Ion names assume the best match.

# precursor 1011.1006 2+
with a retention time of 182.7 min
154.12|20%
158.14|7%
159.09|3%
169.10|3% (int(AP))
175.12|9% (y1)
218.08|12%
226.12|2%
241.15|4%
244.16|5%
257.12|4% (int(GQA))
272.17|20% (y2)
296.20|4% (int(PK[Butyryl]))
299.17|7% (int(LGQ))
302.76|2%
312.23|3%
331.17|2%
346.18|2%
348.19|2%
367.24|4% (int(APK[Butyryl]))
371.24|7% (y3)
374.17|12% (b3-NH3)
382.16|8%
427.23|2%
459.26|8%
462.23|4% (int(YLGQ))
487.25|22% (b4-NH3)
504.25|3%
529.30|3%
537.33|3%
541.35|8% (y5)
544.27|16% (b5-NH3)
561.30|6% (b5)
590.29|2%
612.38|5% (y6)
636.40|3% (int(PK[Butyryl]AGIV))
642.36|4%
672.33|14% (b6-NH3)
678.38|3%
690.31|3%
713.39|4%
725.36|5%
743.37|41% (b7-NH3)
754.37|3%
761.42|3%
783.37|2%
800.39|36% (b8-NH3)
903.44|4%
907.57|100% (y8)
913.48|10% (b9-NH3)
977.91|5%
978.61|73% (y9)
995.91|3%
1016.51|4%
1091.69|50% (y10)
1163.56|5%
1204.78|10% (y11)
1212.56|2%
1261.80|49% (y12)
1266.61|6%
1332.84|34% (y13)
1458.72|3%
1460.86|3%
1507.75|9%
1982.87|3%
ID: QVYLGQAGLLAPK[Butyryl]AGIVPR
Chance of being right: 0.90
Calculated mass: 2020.1833 Da | Precursor error: +1.6 ppm | Intensity explained: 76% | Bond coverage: 12 of 18 | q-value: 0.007 | Protein match: 3-hydroxyisobutyrate dehydrogenase (CHLRE_14g630859v5, A0A2K3CYQ5) | Residues: 143-161 | Measured neutral mass: 2020.187 Da

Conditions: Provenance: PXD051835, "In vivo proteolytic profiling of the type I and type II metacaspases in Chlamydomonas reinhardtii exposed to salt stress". The origin of the sample is Chlamydomonas reinhardtii. The protein sample was treated with trypsin for digestion. Instrument: Q Exactive HF.